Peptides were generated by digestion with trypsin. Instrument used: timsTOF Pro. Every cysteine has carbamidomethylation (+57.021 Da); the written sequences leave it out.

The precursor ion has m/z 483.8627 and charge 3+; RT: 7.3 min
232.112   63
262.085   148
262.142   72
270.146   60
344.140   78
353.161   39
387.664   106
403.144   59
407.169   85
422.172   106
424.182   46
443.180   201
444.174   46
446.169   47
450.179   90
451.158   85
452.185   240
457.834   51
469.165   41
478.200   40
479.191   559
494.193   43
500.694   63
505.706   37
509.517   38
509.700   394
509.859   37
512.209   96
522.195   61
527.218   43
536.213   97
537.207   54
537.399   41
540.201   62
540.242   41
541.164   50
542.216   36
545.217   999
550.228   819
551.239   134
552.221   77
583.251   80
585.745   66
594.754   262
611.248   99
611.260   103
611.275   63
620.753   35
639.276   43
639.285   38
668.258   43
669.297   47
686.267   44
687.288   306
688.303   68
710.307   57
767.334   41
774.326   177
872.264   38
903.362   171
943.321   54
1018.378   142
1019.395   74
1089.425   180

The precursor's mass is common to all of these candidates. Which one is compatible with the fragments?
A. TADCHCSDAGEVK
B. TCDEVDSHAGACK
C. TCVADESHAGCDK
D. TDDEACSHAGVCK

TCVADESHAGCDK, choice C.

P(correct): 99%
Peak identities:
- 262.09: b2+
- 262.14: y2+
- 387.66: y7++
- 403.14: int. ADES
- 422.17: y3+
- 443.18: y8-H2O++
- 446.17: int. CVAD
- 450.18: y12+++
- 452.19: y8++
- 469.17: int. DESH
- 479.19: y4+
- 500.69: y9-H2O++
- 505.71: b10-H2O++
- 509.70: y9++
- 536.21: y10-H2O++
- 545.22: y10++
- 550.23: y5+
- 585.75: y11-H2O++
- 594.75: y11++
- 687.29: y6+
- 774.33: y7+
- 903.36: y8+
- 1018.38: y9+
- 1089.43: y10+